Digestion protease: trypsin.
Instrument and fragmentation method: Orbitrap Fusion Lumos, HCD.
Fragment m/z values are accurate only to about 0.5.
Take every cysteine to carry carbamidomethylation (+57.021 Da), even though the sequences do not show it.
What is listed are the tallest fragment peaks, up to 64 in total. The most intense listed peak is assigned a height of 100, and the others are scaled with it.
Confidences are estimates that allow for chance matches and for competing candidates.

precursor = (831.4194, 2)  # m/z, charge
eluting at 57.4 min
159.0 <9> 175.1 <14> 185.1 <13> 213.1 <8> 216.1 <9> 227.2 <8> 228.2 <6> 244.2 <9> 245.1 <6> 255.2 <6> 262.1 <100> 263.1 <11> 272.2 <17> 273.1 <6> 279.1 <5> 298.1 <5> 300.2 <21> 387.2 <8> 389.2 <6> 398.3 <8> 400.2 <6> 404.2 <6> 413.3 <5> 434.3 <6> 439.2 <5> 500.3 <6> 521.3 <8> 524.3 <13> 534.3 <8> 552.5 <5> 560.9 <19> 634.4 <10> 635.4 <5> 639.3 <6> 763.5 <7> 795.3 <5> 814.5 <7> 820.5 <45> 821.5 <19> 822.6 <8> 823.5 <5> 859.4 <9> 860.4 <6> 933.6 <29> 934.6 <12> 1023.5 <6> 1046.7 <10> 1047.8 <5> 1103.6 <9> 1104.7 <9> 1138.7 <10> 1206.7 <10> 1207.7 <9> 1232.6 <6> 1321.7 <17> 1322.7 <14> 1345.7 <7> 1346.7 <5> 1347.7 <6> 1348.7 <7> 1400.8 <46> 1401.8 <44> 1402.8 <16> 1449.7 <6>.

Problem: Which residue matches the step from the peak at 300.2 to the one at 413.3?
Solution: The separation is 113.1, consistent with leucine or isoleucine (L/I) at residue mass 113.1.

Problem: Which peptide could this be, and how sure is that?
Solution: WLIEPLDRDFDSR, 99%

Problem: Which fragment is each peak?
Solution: {"y1": 175.1, "y2-H2O": 244.2, "y2": 262.1, "a2": 272.2, "b2": 300.2, "y6++": 398.3, "b3": 413.3, "y4 or b4-H2O": 524.3, "y9++ or b9-H2O++": 560.9, "y5": 639.3, "y6": 795.3, "y9-NH3": 1103.6, "b9": 1138.7, "y10-NH3": 1232.6, "y11-NH3": 1345.7, "y11-NH3 13C": 1346.7, "b11": 1400.8, "b11 13C": 1401.8}

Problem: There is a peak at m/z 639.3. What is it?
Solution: The signal at m/z 639.3 corresponds to y5, namely the last 5 residues (DFDSR), charge 1+.

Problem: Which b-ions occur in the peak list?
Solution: b2, b3, b9 and b11.

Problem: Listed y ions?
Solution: y1, y2, y5 and y6.

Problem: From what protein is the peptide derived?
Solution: Succinate dehydrogenase, putative (Tb09.160.4380, Q38EW9), residues 116 to 128.